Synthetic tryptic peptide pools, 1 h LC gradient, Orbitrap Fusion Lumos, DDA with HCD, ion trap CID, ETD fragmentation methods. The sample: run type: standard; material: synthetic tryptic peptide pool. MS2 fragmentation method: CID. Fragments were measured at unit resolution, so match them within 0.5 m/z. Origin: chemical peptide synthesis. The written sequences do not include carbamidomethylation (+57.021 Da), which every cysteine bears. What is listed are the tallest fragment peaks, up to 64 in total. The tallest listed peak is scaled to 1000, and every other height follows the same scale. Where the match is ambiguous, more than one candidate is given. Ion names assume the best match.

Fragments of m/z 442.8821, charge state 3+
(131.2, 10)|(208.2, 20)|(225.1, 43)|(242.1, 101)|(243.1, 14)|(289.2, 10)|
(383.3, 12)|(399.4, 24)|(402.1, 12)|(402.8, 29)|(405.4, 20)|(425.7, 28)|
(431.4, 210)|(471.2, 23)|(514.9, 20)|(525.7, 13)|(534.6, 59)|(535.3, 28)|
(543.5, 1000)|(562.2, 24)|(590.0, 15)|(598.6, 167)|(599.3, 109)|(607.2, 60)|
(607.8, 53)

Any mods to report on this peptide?
The answer is no.

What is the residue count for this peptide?
Length: 11 residues.

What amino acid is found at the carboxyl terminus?
Arginine (R).

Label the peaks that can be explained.
- b2-NH3, 225.1
- b2, 242.1
- y6^2, 402.8
- y10^3, 405.4
- y7^2, 471.2
- y9^2, 543.5
- y4, 562.2
- y10-H2O^2 or y10-NH3^2, 598.6
- y10^2, 607.2

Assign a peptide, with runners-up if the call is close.
#1 LQGSHNQCLNR | 0.99